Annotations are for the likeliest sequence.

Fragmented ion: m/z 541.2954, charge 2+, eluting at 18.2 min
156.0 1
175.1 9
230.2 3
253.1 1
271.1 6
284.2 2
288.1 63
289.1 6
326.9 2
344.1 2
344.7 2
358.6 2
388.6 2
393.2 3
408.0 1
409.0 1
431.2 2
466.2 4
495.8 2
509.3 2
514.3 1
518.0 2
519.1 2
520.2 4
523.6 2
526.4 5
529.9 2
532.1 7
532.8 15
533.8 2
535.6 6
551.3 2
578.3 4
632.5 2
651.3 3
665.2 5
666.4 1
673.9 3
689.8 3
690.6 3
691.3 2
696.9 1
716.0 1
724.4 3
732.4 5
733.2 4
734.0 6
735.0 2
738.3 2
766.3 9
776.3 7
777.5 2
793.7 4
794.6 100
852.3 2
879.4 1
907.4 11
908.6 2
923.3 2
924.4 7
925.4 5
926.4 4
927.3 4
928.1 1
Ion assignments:
y1	175.1
y2	288.1
y5	651.3
y6	738.3
b1	344.1
b3	578.3
b4	665.2
b5	794.6
b6	907.4
y2-NH3	271.1
b5-H2O	776.3
a5	766.3
b5-H2O iso1	777.5
b6 iso1	908.6
Suggested sequence: [+229.1629]-NSFSEIR
Probability: 95%
Other candidates: nothing close
Formula: C44[13C]4H77N12[15N]O15
Calculated mass: 1080.5767 Da
Error: -0.4 ppm
Matched intensity: 60%

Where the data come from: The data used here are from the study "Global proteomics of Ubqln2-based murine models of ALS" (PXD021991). The study's record names Homo sapiens and Mus musculus. The sample: material: hippocampus; tmt channels: Ubqln2 knockout and wild type littermates mixed; method: TMT10-plex SPS-MS3, Orbitrap Fusion; fraction: 1. Cleavage enzyme: trypsin. Precursors were fragmented using CID. Fragment m/z values are accurate only to about 0.5.